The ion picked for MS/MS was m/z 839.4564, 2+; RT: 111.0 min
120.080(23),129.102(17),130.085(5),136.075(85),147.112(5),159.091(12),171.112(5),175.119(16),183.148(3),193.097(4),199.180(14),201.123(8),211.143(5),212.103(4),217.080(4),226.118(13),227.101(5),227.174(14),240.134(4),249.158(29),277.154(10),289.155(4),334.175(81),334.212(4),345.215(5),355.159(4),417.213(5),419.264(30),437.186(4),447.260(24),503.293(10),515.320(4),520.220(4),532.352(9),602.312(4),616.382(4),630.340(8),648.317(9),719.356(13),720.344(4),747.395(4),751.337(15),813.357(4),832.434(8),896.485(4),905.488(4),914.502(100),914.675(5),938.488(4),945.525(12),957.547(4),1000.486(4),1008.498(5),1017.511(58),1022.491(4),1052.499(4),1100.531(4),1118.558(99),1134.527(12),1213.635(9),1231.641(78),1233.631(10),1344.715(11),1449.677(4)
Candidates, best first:
  LGYILTCPSNLGTGLR [99%]
Modifications: none | Chemical formula: C74H124N20O22S | Theoretical neutral mass: 1676.8920 Da | Backbone bonds with an ion: 9 of 15 | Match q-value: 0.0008 | Observed mass: 1676.898 Da | Order taken from the database: L1-G2, P8-N10, G12-L15
Identified fragments: 175.119 y1; 503.293 y5; 616.382 y6; 914.502 y9; 1017.511 y10; 1118.558 y11; 1231.641 y12; 1344.715 y13; 171.112 b2; 334.175 b3; 447.260 b4; 896.485 y9-H2O; 1000.486 y10-NH3; 1213.635 y12-H2O; 419.264 a4; 199.180 int(IL-CO); 227.174 int(IL); 249.158 int(YI-CO); 277.154 int(YI); 136.075 Y immonium

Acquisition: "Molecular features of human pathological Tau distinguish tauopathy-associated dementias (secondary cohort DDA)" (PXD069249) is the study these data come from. The sample derives from Homo sapiens. Sample conditions: material: brain tissue, Brodmann area 39; extract: sarkosyl-insoluble fraction; clinical group: progressive supranuclear palsy. Digestion enzyme: trypsin. The measurements used Q Exactive HF as the mass spectrometer and HCD for fragmentation.